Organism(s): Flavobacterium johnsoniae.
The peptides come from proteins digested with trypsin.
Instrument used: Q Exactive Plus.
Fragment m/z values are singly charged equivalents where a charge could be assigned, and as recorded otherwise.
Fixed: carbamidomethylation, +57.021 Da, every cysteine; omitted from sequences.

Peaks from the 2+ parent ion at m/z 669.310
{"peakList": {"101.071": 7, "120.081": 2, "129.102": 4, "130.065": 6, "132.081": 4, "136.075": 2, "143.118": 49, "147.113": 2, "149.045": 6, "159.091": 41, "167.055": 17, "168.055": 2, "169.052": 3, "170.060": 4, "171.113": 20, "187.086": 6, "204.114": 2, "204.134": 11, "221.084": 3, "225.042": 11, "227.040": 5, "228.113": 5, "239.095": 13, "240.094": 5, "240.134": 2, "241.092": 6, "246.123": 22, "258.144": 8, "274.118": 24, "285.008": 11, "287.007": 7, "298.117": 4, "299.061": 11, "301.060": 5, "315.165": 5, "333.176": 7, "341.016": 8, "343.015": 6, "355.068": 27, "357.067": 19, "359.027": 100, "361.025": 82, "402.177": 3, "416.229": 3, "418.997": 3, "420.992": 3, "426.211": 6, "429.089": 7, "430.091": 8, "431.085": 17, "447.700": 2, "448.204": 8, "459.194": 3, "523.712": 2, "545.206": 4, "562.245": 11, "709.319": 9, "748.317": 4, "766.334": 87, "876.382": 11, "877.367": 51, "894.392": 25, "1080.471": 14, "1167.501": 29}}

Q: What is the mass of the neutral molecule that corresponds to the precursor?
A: 1336.605 Da, from (m/z − 1.00728) × 2.

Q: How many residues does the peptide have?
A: Its length is 12 residues.

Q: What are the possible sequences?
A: GISWQGFNDEGK
Match probability: 99%
Close rivals: none found

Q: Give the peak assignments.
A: imm. Q 101.071, imm. F 120.081, y1-H2O 129.102, a2 143.118, y1 147.113, imm. W 159.091, b2 171.113, y2 204.134, b3-H2O 240.134, int SW-CO 246.123, b3 258.144, int SW 274.118, y3-H2O 315.165, y3 333.176, int SWQ 402.177, b4-H2O 426.211, y8++ 447.700, y4 448.204, int SWQG 459.194, y5 562.245, y6 709.319, y7-H2O 748.317, y7 766.334, y8-H2O 876.382, y8-NH3 877.367, y8 894.392, y9 1080.471, y10 1167.501

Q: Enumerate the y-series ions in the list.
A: y1, y2, y3, y4, y5, y6, y7, y8, y9 and y10.